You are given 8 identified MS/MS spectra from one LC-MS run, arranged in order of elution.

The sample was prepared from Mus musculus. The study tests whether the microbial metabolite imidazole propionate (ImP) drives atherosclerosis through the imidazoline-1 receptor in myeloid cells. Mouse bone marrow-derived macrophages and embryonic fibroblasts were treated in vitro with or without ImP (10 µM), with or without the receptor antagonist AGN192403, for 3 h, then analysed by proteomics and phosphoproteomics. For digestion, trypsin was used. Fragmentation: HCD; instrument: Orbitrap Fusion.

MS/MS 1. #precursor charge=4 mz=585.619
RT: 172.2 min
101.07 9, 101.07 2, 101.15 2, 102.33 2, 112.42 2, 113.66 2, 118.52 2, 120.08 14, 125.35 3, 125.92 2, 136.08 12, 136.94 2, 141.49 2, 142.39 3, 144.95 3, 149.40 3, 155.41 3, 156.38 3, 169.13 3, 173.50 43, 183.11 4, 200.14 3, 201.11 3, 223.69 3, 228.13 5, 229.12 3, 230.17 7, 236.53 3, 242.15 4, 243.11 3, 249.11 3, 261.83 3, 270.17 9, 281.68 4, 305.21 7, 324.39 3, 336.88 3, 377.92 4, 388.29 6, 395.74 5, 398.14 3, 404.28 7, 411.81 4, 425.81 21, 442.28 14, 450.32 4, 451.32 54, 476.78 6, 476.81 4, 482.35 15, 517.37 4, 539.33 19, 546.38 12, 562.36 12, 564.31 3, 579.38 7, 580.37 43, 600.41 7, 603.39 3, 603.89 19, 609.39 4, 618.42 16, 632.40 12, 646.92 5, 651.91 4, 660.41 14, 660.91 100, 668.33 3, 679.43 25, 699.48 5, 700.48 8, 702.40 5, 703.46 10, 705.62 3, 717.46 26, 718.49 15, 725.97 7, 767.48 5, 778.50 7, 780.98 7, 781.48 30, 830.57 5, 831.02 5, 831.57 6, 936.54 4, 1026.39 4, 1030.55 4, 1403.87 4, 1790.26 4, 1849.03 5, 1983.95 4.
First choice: [+304.2071]-K[+304.2071]ILQDGGLQVVEK[+304.2071] (firm, 99%)
Peak labels: Imm-Q = 101.07; internal-QV-28 = 200.14; internal-QV = 228.13; internal-VE = 229.12; internal-LQ = 242.15; y2-18^2 = 281.68; tag ion = 305.21; b2^2 = 425.81; y1 = 451.32; b3^2 = 482.35; b4^2 = 546.38; y2-18 = 562.36; y2 = 580.37; b5^2 = 603.89; b6^2 = 632.40; b7-18^2 = 651.91; b7^2 = 660.91; y3 = 679.43; b8^2 = 717.46; y4 = 778.50; b9^2 = 781.48; b10^2 = 831.02

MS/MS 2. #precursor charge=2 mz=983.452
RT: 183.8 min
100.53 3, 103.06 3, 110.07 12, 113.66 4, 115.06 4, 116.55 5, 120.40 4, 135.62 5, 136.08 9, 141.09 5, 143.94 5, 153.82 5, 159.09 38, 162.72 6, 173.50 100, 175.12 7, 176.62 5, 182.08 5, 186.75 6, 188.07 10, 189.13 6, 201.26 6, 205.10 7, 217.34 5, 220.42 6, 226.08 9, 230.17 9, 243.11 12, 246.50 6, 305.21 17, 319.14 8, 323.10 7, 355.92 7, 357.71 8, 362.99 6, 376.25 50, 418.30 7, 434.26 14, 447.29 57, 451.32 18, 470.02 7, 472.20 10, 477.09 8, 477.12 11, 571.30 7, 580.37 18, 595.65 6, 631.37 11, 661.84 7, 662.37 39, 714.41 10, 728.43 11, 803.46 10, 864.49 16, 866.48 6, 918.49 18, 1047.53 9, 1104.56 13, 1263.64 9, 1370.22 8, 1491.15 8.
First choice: [+304.2071]-AAPSTADEGWDNQNW (firm, 99%)
Peak labels: Imm-W = 159.09; y1 = 205.10; tag ion = 305.21; y2 = 319.14; b1 = 376.25; b2 = 447.29; internal-PSTAD = 472.20; b4 = 631.37; b5-18 = 714.41; b6 = 803.46; b7 = 918.49; b8 = 1047.53; b9 = 1104.56

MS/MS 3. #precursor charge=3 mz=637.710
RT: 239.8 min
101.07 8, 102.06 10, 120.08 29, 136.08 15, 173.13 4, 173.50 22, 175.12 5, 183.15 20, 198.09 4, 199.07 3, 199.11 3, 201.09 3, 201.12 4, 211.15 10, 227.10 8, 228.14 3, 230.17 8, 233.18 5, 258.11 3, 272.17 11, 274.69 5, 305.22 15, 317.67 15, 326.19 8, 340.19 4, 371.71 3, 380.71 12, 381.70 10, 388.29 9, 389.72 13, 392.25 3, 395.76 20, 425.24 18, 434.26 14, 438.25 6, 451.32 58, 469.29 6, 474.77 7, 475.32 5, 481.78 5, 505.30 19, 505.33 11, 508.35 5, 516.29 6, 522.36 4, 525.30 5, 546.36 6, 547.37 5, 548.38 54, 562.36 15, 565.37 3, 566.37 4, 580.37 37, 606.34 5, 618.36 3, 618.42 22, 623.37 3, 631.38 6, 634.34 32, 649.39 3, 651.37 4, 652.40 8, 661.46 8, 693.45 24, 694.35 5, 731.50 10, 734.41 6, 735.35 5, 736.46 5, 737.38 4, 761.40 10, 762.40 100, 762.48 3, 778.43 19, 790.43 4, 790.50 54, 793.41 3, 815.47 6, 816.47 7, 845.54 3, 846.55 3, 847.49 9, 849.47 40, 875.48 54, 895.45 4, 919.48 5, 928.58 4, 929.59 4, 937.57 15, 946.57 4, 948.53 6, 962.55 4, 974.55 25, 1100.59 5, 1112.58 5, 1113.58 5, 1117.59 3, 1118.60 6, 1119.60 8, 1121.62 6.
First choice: [+304.2071]-EAEQLVFPLEK[+304.2071] (firm, 99%)
Peak labels: Imm-Q = 101.07; Imm-E = 102.06; Imm-F = 120.08; internal-PL-28 = 183.15; internal-AE = 201.09; internal-PL = 211.15; internal-EQ = 258.11; tag ion = 305.22; internal-PLE = 340.19; y4^2 = 395.76; b1 = 434.26; y1 = 451.32; y5^2 = 469.29; b2 = 505.30; y2-18 = 562.36; y2 = 580.37; a3 = 606.34; b3 = 634.34; y3 = 693.45; a4 = 734.41; b4 = 762.40; y4 = 790.50; a5 = 847.49; b5 = 875.48; y5 = 937.57; b6 = 974.55; b7 = 1121.62

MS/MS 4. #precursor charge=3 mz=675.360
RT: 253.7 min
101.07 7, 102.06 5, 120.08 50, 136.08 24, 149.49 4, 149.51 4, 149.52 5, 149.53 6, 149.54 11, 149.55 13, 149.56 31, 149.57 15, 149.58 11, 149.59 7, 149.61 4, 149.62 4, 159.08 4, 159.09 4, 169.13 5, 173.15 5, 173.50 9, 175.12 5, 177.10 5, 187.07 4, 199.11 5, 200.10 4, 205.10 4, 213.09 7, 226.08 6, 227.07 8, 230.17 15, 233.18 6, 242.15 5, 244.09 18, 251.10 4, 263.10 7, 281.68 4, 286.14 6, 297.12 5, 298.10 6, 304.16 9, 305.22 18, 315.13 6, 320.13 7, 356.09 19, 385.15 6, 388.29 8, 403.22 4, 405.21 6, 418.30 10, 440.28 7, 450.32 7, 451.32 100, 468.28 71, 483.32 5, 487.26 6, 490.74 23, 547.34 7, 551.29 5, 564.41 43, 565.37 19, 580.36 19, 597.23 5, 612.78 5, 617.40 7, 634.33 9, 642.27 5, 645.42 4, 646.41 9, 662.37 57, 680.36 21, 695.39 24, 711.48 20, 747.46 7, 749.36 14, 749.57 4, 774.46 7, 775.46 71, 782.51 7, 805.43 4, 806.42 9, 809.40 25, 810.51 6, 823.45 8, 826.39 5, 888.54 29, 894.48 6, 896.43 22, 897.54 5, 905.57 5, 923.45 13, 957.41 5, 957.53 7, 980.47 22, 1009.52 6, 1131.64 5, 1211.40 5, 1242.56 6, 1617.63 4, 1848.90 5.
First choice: [+304.2071]-YPDENGFDAFLK[+304.2071] (firm, 99%)
Peak labels: Imm-E = 102.06; Imm-F = 120.08; Imm-Y = 136.08; tag ion = 305.22; internal-GFD = 320.13; a1 = 440.28; y1 = 451.32; b1 = 468.28; y2 = 564.41; b3 = 680.36; y3 = 711.48; y4 = 782.51; b4 = 809.40; y5 = 897.54; b5 = 923.45; b6 = 980.47; b8 = 1242.56
Likely co-fragmented peptide: [+304.2071]-LEDLLQDAQDEK[+304.2071], charge 3, m/z 675.70; its peaks: b2 = 547.34; y2 = 580.36; b3 = 662.37; y3 = 695.39; b4 = 775.46; y4 = 823.45; b5 = 888.54; y5 = 894.48; y6 = 1009.52

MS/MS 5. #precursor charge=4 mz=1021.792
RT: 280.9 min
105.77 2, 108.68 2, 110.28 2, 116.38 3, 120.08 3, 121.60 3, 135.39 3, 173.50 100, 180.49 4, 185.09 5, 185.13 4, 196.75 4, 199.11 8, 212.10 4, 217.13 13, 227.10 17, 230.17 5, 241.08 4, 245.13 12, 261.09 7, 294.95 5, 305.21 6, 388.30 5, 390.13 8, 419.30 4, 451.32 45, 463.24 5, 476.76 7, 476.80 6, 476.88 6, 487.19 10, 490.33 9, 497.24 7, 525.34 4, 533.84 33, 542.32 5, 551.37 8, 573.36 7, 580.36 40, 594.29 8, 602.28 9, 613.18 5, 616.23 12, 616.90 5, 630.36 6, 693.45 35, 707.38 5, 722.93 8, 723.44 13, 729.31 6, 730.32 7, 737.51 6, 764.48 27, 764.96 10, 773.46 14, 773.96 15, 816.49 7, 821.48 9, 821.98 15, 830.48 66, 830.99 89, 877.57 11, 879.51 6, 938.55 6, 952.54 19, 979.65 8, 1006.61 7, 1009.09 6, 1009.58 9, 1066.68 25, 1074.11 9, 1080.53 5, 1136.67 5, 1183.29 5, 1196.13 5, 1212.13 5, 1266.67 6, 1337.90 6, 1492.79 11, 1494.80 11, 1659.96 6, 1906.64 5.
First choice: [+304.2071]-K[+304.2071]LESPPPSTNPFLEDETTPEMEELALEK[+304.2071] (firm, 99%)
Peak labels: Imm-F = 120.08; internal-SP = 185.09; internal-LA = 185.13; internal-TP = 199.11; internal-NP = 212.10; internal-PF-28 = 217.13; internal-PE = 227.10; internal-PF = 245.13; internal-EM = 261.09; tag ion = 305.21; internal-EME = 390.13; y1 = 451.32; internal-PEME = 487.19; b3^2 = 490.33; internal-PPSTN = 497.24; b4^2 = 533.84; b5-18^2 = 573.36; y2 = 580.36; internal-PPPSTN = 594.29; internal-PFLED = 602.28; internal-PEMEE = 616.23; y3 = 693.45; b8^2 = 722.93; internal-PEMEEL = 729.31; b1 = 737.51; y4 = 764.48; b9-17^2 = 764.96; b9^2 = 773.46; b9^2 iso1 = 773.96; b10-18^2 = 821.48; b10-18^2 iso1 = 821.98; b10^2 = 830.48; b10^2 iso1 = 830.99; y5 = 877.57; b12^2 = 952.54; b3 = 979.65; y6 = 1006.61; b13^2 = 1009.09; b4 = 1066.68; y10 = 1492.79; b10 = 1659.96

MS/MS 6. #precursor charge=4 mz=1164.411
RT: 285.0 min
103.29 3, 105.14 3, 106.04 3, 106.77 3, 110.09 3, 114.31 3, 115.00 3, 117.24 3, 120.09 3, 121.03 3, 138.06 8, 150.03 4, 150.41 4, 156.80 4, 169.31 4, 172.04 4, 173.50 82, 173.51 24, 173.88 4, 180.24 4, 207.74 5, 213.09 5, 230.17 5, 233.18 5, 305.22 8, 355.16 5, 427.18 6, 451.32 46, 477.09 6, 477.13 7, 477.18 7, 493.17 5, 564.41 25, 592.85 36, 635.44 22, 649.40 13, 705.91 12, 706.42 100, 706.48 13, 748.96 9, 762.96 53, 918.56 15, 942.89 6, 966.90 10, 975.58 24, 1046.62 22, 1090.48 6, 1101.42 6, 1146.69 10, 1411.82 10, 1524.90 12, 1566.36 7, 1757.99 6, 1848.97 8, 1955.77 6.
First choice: [+304.2071]-K[+304.2071]QGFDLNIPGGEIDTSLK[+304.2071]APDVDVSVAGPDAALK[+304.2071] (good, 90%)
Peak labels: internal-PD = 213.09; tag ion = 305.22; internal-PDAA = 355.16; internal-PDVD = 427.18; y1 = 451.32; y2 = 564.41; b5^2 = 592.85; y3 = 635.44; b6^2 = 649.40; b7^2 = 706.42; y4 = 706.48; b8^2 = 762.96; y6 = 918.56; b18^3 = 942.89; y7 = 975.58; y8 = 1046.62; b7 = 1411.82; b8 = 1524.90

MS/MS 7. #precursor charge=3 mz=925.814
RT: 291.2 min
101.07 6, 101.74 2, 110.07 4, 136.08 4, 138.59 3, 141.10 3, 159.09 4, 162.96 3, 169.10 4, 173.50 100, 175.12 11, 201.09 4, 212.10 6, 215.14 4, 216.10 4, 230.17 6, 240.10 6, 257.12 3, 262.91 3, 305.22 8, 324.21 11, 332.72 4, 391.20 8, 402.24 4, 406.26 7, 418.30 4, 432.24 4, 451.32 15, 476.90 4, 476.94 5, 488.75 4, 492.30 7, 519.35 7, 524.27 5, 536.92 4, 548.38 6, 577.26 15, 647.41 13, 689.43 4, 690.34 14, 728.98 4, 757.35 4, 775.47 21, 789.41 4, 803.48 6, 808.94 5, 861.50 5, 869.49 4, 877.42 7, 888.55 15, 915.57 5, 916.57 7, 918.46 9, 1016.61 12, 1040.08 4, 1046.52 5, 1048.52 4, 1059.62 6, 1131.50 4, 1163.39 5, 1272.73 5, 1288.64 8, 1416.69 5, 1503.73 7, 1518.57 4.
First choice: [+304.2071]-TLQQLQQQSQELQEVLGETDR (good, 90%)
Peak labels: Imm-Q = 101.07; y1 = 175.12; tag ion = 305.22; y3 = 391.20; b1 = 406.26; b2 = 519.35; y5 = 577.26; b3 = 647.41; y6 = 690.34; b4 = 775.47; y7 = 789.41; b5 = 888.55; y8 = 918.46; b6 = 1016.61; y9 = 1046.52; b8 = 1272.73; y11 = 1288.64; y12 = 1416.69; y13 = 1503.73

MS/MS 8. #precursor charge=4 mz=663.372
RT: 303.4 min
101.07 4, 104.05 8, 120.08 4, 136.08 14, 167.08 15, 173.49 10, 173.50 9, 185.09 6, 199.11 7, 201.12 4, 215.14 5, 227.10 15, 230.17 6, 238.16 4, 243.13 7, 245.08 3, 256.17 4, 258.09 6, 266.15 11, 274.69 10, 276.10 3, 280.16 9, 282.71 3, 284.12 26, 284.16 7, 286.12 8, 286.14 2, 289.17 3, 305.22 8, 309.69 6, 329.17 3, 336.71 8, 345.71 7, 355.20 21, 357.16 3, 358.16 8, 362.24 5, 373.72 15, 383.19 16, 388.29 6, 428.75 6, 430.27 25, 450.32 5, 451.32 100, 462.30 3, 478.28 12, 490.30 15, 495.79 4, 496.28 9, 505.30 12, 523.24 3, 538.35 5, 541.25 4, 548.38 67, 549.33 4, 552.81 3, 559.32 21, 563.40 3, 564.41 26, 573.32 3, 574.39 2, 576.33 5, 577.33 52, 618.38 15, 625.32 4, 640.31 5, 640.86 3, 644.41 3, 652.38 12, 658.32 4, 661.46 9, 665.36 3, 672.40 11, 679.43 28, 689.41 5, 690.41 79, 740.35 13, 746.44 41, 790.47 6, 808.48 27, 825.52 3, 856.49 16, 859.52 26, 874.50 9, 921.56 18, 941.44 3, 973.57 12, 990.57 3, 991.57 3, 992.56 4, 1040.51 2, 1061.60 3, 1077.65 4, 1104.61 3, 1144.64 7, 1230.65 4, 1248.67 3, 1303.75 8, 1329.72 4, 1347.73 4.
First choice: [+304.2071]-GQSLPSVMGSVPEGVLEDIK[+304.2071] (firm, 99%)
Peak labels: Imm-Q = 101.07; Imm-M = 104.05; internal-PS-18 = 167.08; internal-PS = 185.09; internal-PE-28 = 199.11; internal-SL = 201.12; internal-LE-28 = 215.14; internal-PE = 227.10; internal-LE = 243.13; internal-ED = 245.08; internal-MGS-18 = 258.09; internal-PSV-18 = 266.15; internal-MGS = 276.10; y2^2 = 282.71; internal-PEG = 284.12; internal-PSV = 284.16; internal-EGV = 286.14; tag ion = 305.22; internal-LED = 358.16; b1 = 362.24; internal-VPEG = 383.19; y1 = 451.32; a2 = 462.30; b2 = 490.30; a3 = 549.33; b3-18 = 559.32; y2 = 564.41; b3 = 577.33; internal-PEGVLE = 625.32; y9^2 = 652.38; b4-18 = 672.40; y3 = 679.43; b4 = 690.41; y4-18 = 790.47; y4 = 808.48; b6-18 = 856.49; b6 = 874.50; y5 = 921.56; b7 = 973.57; y7 = 1077.65; b8 = 1104.61; b10-18 = 1230.65; b10 = 1248.67; y9 = 1303.75; b11-18 = 1329.72; b11 = 1347.73
Likely co-fragmented peptide: [+304.2071]-EALQLMATYLPK[+304.2071], charge 3, m/z 662.73; its peaks: b2 = 505.30; y2 = 548.38; b3 = 618.38; y3 = 661.46; b4 = 746.44; b5 = 859.52; b6 = 990.57; b7 = 1061.60